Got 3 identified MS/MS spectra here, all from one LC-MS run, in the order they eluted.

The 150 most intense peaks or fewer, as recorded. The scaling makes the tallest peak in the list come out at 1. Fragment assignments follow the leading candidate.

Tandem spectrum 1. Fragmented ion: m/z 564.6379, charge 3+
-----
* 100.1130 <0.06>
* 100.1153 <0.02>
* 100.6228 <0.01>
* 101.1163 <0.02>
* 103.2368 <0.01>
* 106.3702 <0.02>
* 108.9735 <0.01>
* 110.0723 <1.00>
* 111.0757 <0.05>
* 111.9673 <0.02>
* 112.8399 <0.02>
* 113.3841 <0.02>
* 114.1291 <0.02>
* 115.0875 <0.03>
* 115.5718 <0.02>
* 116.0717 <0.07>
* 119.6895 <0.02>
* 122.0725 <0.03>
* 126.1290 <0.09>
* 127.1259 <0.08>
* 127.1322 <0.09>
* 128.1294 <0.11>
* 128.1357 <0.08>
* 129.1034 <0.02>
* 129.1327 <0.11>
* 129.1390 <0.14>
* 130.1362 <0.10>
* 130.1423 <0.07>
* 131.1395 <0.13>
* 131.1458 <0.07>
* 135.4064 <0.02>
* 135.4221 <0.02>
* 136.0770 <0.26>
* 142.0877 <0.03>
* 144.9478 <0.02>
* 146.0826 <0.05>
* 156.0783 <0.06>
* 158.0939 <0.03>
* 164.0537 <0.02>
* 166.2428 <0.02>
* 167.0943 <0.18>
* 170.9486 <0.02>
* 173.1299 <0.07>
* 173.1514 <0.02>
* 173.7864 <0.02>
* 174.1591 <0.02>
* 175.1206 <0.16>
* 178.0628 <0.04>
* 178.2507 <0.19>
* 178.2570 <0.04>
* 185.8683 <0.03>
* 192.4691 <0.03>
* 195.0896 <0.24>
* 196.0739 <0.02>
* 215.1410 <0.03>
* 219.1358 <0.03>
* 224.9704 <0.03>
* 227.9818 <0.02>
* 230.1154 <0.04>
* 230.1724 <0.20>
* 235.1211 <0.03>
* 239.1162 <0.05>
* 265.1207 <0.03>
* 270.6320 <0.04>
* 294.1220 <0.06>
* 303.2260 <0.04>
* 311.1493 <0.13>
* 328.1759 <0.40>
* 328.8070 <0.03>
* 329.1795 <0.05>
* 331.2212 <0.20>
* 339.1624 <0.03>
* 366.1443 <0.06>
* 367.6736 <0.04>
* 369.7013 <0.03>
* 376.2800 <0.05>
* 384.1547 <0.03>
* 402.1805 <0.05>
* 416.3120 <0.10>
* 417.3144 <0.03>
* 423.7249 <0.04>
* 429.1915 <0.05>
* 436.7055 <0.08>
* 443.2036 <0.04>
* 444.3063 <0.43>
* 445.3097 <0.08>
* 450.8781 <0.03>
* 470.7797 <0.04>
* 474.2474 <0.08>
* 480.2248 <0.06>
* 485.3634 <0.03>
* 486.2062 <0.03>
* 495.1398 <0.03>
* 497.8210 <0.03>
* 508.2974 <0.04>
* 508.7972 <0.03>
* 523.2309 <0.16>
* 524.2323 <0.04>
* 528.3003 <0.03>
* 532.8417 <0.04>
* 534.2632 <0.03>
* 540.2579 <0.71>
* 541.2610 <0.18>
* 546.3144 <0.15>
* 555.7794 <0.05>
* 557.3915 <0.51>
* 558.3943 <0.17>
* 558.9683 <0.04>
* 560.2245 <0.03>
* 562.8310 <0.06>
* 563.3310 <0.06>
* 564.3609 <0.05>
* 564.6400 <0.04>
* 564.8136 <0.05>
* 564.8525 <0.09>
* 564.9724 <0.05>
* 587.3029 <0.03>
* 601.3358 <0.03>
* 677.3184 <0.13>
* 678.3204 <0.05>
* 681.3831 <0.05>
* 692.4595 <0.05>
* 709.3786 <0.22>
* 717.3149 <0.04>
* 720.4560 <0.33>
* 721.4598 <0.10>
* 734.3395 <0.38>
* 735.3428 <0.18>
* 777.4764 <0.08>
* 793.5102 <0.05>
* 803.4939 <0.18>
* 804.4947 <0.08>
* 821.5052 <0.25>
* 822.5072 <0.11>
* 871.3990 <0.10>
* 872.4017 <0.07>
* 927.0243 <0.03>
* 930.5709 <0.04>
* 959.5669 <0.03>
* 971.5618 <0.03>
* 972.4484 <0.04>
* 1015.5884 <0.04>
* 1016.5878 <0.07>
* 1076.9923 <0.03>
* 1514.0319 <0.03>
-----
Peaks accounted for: immonium H (110.0723), immonium H 13C (111.0757), reporter ion (126.1290), reporter ion (127.1259), reporter ion (127.1322), reporter ion (128.1294), reporter ion (128.1357), reporter ion (129.1327), reporter ion (129.1390), reporter ion (130.1362), reporter ion (130.1423), reporter ion (131.1395), reporter ion (131.1458), immonium Y (136.0770), y2-NH3 2+ (156.0783), y1-NH3 (158.0939), int. HG-CO (167.0943), y1 (175.1206), int. HG (195.0896), cleaved tag (230.1724), int. HP (235.1211), int. TH (239.1162), int. YT (265.1207), y4 2+ (270.6320), a1 (303.2260), y2-NH3 (311.1493), y2 (328.1759), y2 13C (329.1795), b1 (331.2212), y5 2+ (339.1624), int. PDH(+15.99) (366.1443), y6 2+ (367.6736), int. YTH (402.1805), a2 (416.3120), a2 13C (417.3144), y3 (443.2036), b2 (444.3063), b2 13C (445.3097), b6-H2O 2+ (470.7797), b7 2+ (508.2974), b7 2+ 13C (508.7972), y4-NH3 (523.2309), y4-NH3 13C (524.2323), y4 (540.2579), y4 13C (541.2610), b3 (557.3915), b3 13C (558.3943), p 3+ (564.6400), p 3+ 13C (564.9724), y5 (677.3184), y5 13C (678.3204), a4 (692.4595), y6-NH3 (717.3149), b4 (720.4560), b4 13C (721.4598), y6 (734.3395), y6 13C (735.3428), a5 (793.5102), b5-H2O (803.4939), b5-H2O 13C (804.4947), b5 (821.5052), b5 13C (822.5072), y7 (871.3990), y7 13C (872.4017), y8 (972.4484), b7 (1015.5884)
Assignment: (+229.16)-TIIYTHGHPDH(+15.99)R - very likely, 90%

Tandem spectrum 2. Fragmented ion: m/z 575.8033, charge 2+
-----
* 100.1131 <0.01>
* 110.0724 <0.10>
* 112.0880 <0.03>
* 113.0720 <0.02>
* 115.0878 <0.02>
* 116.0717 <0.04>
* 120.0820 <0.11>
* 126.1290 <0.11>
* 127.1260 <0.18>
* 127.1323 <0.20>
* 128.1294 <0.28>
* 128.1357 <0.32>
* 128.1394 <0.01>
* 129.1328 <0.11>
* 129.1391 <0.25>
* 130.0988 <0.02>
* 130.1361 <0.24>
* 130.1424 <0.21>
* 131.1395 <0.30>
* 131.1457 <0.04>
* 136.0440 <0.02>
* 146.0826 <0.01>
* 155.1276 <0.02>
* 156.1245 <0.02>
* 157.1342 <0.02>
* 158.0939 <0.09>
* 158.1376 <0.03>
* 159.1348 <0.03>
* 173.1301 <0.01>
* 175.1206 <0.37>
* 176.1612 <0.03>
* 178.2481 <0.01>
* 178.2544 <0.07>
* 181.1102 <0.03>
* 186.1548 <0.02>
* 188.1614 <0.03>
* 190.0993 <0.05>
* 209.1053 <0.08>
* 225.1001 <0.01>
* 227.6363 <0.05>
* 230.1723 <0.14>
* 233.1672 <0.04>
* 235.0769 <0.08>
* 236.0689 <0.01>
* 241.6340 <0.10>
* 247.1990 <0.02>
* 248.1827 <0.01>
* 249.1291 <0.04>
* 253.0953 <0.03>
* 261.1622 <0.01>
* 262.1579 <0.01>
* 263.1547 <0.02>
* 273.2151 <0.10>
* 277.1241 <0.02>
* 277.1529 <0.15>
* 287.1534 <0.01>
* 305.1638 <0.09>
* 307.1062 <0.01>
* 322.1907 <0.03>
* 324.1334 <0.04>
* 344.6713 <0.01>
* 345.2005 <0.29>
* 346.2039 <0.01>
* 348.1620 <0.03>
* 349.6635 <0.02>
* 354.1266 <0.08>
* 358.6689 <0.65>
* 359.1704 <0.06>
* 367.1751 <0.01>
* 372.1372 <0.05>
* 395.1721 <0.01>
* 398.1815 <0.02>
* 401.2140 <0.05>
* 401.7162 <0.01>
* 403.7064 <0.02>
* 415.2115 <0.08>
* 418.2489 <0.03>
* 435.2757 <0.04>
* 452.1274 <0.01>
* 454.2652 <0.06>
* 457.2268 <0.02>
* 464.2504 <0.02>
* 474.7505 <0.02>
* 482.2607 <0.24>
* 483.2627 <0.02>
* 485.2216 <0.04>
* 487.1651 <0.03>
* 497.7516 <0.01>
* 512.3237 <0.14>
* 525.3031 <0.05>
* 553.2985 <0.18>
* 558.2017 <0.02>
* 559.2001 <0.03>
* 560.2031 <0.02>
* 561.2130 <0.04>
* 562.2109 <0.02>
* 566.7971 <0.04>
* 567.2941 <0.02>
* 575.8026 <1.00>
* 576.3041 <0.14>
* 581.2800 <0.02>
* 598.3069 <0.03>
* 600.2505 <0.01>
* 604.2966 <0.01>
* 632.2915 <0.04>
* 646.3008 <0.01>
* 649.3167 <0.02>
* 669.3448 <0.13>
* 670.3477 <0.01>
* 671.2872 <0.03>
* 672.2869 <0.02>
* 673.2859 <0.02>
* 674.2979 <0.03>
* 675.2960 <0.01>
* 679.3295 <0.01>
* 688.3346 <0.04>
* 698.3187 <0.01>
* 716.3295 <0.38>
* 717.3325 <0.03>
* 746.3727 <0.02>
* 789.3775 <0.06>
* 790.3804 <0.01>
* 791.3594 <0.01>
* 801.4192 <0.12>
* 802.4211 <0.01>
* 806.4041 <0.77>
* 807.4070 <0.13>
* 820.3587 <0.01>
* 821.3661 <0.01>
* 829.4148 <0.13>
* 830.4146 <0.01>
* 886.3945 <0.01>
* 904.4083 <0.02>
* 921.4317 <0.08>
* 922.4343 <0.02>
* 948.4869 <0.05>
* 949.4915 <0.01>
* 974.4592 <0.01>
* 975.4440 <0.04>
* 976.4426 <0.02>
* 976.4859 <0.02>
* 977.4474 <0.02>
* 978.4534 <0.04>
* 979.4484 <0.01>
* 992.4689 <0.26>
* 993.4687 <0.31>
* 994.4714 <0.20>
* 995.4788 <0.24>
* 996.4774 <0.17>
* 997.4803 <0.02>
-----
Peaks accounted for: immonium H (110.0724), immonium R-NH3 (112.0880), immonium F (120.0820), reporter ion (126.1290), reporter ion (127.1260), reporter ion (127.1323), reporter ion (128.1294), reporter ion (128.1357), reporter ion (128.1394), reporter ion (129.1328), reporter ion (129.1391), reporter ion (130.1361), reporter ion (130.1424), reporter ion (131.1395), reporter ion (131.1457), y1-NH3 (158.0939), y1 (175.1206), int. HA-CO (181.1102), int. HA (209.1053), cleaved tag (230.1723), int. LF-CO (233.1672), int. AM(+31.99) (235.0769), int. M(+31.99)L-CO (249.1291), int. LF (261.1622), int. M(+31.99)L (277.1241), y2-NH3 (305.1638), y2 (322.1907), b1 (345.2005), b1 13C (346.2039), int. AM(+31.99)L (348.1620), b4-H2O 2+ (349.6635), b4 2+ (358.6689), b4 2+ 13C (359.1704), int. HAM(+31.99) (372.1372), y6 2+ (403.7064), b5 2+ (415.2115), y3-NH3 (418.2489), y3 (435.2757), a2 (454.2652), b2-H2O (464.2504), b2 (482.2607), b2 13C (483.2627), int. HAM(+31.99)L (485.2216), a3 (525.3031), b3 (553.2985), p-H2O 2+ (566.7971), p-H2O 2+ 13C (567.2941), p 2+ (575.8026), p 2+ 13C (576.3041), y4-NH3 (581.2800), y4 (598.3069), y5 (669.3448), y5 13C (670.3477), a4 (688.3346), b4-H2O (698.3187), b4 (716.3295), b4 13C (717.3325), y6-NH3 (789.3775), y6-NH3 13C (790.3804), a5 (801.4192), a5 13C (802.4211), y6 (806.4041), y6 13C (807.4070), b5 (829.4148), b5 13C (830.4146), a6 (948.4869), a6 13C (949.4915), b6 (976.4859)
Assignment: (+229.16)-DHAM(+31.99)LFR - very likely, 90%

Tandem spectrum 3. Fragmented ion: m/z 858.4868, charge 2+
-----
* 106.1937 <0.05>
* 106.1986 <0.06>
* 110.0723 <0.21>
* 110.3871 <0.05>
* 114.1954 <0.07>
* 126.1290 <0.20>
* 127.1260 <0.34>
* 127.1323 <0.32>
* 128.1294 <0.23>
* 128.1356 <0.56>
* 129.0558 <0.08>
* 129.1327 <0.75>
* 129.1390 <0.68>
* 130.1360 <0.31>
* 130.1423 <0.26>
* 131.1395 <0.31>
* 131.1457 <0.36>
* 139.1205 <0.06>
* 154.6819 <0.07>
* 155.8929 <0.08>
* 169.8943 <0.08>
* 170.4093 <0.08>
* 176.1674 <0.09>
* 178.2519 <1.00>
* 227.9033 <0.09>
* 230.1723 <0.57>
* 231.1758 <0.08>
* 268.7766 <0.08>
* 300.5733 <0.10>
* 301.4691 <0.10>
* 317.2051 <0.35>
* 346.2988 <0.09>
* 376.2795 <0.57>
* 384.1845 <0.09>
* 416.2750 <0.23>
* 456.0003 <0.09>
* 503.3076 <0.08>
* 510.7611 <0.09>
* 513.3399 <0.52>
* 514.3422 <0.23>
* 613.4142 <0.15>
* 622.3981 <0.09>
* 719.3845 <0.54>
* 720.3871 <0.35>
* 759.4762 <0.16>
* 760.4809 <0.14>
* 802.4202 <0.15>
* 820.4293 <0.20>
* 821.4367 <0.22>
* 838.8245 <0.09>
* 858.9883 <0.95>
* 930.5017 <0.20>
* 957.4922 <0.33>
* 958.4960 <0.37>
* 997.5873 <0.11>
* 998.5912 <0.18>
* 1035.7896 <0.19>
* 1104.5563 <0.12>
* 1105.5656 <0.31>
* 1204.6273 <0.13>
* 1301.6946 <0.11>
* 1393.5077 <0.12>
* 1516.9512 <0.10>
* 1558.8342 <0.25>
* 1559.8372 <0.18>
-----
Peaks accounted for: immonium H (110.0723), reporter ion (126.1290), reporter ion (127.1260), reporter ion (127.1323), reporter ion (128.1294), reporter ion (128.1356), reporter ion (129.1327), reporter ion (129.1390), reporter ion (130.1360), reporter ion (130.1423), reporter ion (131.1395), reporter ion (131.1457), cleaved tag (230.1723), cleaved tag 13C (231.1758), b1 (317.2051), y1 (376.2795), b2 (416.2750), b3 (503.3076), y2 (513.3399), y2 13C (514.3422), b5 (719.3845), b5 13C (720.3871), y4 (759.4762), y4 13C (760.4809), b6-H2O (802.4202), b6 (820.4293), b7 (957.4922), b7 13C (958.4960), y6 (997.5873), b8 (1104.5563)
Assignment: (+229.16)-SVSTDTHFVHK(+229.16) - near certain, 99%

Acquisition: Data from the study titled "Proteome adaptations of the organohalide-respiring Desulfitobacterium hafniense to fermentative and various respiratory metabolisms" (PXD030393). Derived from Desulfitobacterium hafniense DCB-2. Cell pellets sonicated, SDS-solubilised, FASP digestion with Lys-C/trypsin, TMT10plex labelling, pooled, OFF-Gel fractionation into 12 fractions; nano RP C18 LC on Orbitrap Fusion Lumos, top-speed DDA with HCD. Sample conditions: strain: DCB-2; material: cells; extract: OFF-Gel peptide fraction; fraction: 10. Peptides were produced with trypsin as the protease. Instrument used: Orbitrap Fusion Lumos. Fragmentation used: HCD.